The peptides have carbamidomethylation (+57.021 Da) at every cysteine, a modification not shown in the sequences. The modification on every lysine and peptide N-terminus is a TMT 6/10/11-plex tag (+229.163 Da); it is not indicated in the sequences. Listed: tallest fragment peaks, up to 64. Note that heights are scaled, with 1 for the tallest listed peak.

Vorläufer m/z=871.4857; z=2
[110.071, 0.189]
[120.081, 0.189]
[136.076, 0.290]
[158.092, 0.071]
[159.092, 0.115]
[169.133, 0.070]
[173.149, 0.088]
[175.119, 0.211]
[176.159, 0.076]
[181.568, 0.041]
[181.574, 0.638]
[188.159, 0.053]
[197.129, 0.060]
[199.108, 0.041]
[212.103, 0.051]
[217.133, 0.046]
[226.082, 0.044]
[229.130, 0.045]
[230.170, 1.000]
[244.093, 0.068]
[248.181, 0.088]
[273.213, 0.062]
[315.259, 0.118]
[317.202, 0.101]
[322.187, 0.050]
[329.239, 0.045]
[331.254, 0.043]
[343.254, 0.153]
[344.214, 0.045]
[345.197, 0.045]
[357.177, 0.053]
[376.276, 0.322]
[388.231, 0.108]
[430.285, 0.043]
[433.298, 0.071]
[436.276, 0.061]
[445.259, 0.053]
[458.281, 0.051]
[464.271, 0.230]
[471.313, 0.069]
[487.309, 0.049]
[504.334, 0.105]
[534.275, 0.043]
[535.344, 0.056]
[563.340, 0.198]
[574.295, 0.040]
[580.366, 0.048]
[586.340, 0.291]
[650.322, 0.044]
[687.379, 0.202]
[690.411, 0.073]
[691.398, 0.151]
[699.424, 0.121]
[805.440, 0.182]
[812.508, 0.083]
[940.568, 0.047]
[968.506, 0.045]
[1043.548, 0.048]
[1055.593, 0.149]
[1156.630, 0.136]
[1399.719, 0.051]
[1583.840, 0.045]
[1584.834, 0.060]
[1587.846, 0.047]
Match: LQDLLQDLGEAAAR (confidence 0.99)
Theoretical neutral mass: 1740.9573 Da
Share of listed intensity explained: 40%
Backbone bonds with an ion: 10 of 13
Protein match: Hexosaminidase D (Hexd, Q3U4H6)
Protein positions: 458-471
Observed mass: 1740.957 Da
Explained peaks:
175.119: y1+
388.231: y4+
574.295: y6+
687.379: y7+
1043.548: y10+
1156.630: y11+
1399.719: y13+
343.254: b1+
471.313: b2+
586.340: b3+
699.424: b4+
812.508: b5+
940.568: b6+
1055.593: b7+
158.092: y1-NH3+
229.130: y2-NH3+
315.259: a1+
357.177: internal QDL
230.170: whole tag

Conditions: Species of origin: Mus musculus. Recorded for this sample: strain: C57BL/6J background; material: hippocampus; time: postnatal day 20; extract: total proteome (phospho-enrichment flow-through), high-pH reversed-phase fraction; tmt mix: 5 control and 5 Ndr1/2 double knockout hippocampi; fraction: high-pH fraction 4. The peptides come from proteins digested with trypsin. Instrument used: Orbitrap Eclipse. Fragmentation used: HCD.